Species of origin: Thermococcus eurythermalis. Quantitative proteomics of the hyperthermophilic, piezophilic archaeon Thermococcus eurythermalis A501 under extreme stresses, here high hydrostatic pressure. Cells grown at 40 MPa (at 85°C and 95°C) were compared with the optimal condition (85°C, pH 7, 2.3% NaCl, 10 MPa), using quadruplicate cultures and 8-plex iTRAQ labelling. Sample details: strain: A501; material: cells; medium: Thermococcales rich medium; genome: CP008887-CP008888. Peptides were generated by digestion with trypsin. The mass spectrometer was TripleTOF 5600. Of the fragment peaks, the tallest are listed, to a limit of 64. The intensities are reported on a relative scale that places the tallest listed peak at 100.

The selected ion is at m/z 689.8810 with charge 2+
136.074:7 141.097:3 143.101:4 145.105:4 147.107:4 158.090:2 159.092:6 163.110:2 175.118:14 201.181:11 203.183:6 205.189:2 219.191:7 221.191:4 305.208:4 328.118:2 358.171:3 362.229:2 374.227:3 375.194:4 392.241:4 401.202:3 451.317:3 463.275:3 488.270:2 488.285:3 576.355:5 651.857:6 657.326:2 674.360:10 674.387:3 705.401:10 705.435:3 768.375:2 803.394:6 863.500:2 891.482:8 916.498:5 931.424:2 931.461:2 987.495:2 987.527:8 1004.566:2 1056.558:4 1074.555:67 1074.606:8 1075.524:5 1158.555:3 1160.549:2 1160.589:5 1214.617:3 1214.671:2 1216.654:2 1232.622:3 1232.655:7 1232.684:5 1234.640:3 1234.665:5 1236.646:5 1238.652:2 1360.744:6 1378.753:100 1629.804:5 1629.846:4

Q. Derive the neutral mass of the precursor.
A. 1377.747 Da [(m/z − 1.00728) × 2].

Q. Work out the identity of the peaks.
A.
  175.118 y1
  375.194 y3
  488.285 y4
  674.360 y5
  803.394 y6
  916.498 y7
  987.527 y8
  392.241 b1
  463.275 b2
  576.355 b3
  705.401 b4
  891.482 b5
  1004.566 b6
  158.090 y1-NH3
  358.171 y3-NH3
  657.326 y5-NH3
  1378.753 p
  159.092 W immonium
  305.208 cleaved tag

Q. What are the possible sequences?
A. [iTRAQ8plex]-SALEWIAER
Est. probability: 0.99

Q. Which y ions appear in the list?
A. y1, y3, y4, y5, y6, y7 and y8.

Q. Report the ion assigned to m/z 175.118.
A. m/z: 175.118 | Ion: y1 | Description: the last residue (R), charge 1+

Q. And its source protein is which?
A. ABC transporter ATP-binding protein (TEU_09495, A0A097QVP4), residues 302 to 310.

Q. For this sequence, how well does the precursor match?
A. The mass error is -6.1 ppm, as the calculated m/z is 689.8852.